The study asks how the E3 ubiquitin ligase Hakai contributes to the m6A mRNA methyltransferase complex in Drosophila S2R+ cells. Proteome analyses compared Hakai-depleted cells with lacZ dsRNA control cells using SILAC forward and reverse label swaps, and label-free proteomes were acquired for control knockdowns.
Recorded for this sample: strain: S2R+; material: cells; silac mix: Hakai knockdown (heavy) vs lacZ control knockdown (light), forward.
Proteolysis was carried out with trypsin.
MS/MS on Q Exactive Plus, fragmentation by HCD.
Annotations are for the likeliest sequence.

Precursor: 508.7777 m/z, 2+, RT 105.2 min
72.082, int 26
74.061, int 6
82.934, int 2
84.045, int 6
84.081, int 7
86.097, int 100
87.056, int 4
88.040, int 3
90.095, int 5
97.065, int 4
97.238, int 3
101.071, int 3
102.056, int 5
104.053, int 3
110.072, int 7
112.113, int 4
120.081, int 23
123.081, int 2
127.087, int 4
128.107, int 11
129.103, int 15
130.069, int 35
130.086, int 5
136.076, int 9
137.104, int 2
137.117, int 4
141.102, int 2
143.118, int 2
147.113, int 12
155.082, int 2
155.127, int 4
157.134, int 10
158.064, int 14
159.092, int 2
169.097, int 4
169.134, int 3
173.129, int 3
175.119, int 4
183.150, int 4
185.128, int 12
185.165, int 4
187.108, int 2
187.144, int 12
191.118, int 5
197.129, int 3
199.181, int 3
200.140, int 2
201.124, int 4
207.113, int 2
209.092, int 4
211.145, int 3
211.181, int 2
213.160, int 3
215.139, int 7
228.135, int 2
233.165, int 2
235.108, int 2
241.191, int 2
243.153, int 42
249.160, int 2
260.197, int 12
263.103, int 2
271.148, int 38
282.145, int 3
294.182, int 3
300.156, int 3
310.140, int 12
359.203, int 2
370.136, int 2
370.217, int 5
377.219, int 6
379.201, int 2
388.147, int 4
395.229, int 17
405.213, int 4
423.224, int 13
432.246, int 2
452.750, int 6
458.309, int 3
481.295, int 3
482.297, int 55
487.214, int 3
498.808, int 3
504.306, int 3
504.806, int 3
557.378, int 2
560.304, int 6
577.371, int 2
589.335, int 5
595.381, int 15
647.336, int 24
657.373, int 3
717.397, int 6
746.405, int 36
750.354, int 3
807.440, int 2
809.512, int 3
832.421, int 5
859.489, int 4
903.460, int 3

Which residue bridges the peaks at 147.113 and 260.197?
The step is 113.084; leucine or isoleucine (L/I) has residue mass 113.084 and matches it.

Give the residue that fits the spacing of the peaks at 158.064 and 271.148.
Gap: 113.084 | Match: leucine or isoleucine (L/I) | Residue mass: 113.084

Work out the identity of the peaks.
y1 +K	147.11
y2 +I	260.20
y4 +GD	432.25
y6 +GA	560.30
y7 +S	647.34
y8 +V	746.41
y9 +L	859.49
b1 +(+26)-M	158.06
b2 +L	271.15
b3 +V	370.22
y1-18	129.10
y1-17	130.09
a1	130.07
a2	243.15
internal VS-18	169.10
internal LV-28	185.17
internal VS	187.11
internal LV	213.16
Imm-V	72.08
Imm-K-17	84.08
Imm-L/I	86.10
Imm-D	88.04
Imm-M	104.05

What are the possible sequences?
(+26)-MLVSGAGDIK (90%)